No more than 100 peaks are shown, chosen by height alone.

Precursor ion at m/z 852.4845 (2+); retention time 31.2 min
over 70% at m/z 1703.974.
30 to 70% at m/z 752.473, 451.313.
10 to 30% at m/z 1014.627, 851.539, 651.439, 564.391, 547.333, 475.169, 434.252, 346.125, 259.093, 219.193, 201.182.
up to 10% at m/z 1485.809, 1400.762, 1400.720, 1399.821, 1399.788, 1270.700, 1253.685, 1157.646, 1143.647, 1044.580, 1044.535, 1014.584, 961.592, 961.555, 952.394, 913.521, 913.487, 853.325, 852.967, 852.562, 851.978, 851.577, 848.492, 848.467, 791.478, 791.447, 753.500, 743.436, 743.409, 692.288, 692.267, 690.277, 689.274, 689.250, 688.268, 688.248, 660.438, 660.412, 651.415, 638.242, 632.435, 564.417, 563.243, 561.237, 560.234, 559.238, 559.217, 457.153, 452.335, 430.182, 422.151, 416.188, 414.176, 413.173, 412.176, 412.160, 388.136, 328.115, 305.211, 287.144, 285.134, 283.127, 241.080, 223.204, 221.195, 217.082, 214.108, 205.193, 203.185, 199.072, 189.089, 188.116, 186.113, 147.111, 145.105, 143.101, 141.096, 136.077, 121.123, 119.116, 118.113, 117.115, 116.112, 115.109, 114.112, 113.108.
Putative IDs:
1. (+304.21)-ELLMGIYEK(+304.21), 99%
Mods: an iTRAQ 8-plex tag on the N-terminus and an iTRAQ 8-plex tag on K9
Calculated mass: 1702.9789 Da
Backbone bonds with an ion: 7 of 8
Stretches of unproven order: Y7-E8
Fragment assignments: reporter ion at 113.108 | reporter ion at 114.112 | reporter ion at 115.109 | reporter ion at 116.112 | reporter ion at 117.115 | reporter ion at 118.113 | reporter ion at 119.116 | reporter ion at 121.123 | imm(Y) at 136.077 | whole tag at 305.211 | b1 at 434.252 | y1 at 451.313 | b2 at 547.333 | a3 at 632.435 | b3 at 660.412 | y3 at 743.436 | b4 at 791.478 | b5 at 848.492 | y5 at 913.521 | b6 at 961.555 | y6 at 1044.580 | y7 at 1157.646 | b8 at 1253.685 | p at 1703.974

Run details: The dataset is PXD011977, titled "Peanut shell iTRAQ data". Organism(s): Arachis hypogaea. Sample conditions: run type: fraction series; material: shell; extract: high-pH reversed-phase peptide fraction; itraq channels: mixed treatment conditions. Peptides were produced with trypsin as the protease. The mass spectrometer was TripleTOF 5600.